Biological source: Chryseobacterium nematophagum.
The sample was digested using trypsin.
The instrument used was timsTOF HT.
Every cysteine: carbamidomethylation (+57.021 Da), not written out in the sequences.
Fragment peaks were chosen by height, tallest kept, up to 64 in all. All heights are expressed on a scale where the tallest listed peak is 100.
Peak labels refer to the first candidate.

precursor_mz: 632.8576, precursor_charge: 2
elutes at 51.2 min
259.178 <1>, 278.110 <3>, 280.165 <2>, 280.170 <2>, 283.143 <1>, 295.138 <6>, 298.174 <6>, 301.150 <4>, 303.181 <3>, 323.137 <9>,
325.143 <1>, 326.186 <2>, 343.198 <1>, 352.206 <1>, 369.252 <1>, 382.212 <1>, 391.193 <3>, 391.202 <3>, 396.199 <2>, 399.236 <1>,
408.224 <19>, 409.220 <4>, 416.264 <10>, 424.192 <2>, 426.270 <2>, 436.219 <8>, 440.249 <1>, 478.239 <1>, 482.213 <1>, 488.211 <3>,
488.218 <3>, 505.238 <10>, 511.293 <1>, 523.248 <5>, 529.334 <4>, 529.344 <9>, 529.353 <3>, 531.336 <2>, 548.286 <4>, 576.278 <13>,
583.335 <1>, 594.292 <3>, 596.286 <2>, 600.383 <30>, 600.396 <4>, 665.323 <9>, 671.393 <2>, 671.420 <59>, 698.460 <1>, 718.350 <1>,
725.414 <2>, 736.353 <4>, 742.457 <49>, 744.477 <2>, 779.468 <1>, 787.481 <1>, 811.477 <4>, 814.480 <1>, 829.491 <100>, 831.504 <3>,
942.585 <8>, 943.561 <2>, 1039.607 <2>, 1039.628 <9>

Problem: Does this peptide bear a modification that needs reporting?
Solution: Yes. Modification list: cyclisation to pyroglutamate on the N-terminus.

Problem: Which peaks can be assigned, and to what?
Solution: int(PIS-H2O) (280.165), a3 (295.138), int(PIS) (298.174), int(SAAA) (301.150), y2 (303.181), b3 (323.137), int(ISAA) (343.198), int(AALL) (369.252), y3-NH3 (399.236), a4 (408.224), y3 (416.264), int(ALLQ) (426.270), b4 (436.219), int(PISAA) (440.249), b5-H2O (505.238), b5 (523.248), y4 (529.344), b6-H2O (576.278), b6 (594.292), y5 (600.383), b7 (665.323), y6 (671.420), b8-H2O (718.350), b8 (736.353), y7 (742.457), y8-H2O (811.477), y8 (829.491), y9 (942.585), y10 (1039.628)

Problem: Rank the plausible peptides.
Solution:
* [Gln->pyro-Glu]-QNPISAAALLQR (prob. 0.99)

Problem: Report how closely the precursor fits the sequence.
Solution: Calculated m/z: 632.8540; error: +5.6 ppm.

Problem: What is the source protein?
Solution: TonB-dependent receptor (D1632_16380, A0A3M7L656), residues 67 to 78; number of other genes with the same peptide: 1.

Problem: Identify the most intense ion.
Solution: m/z 829.491 = y8; the last 8 residues (SAAALLQR), charge 1+.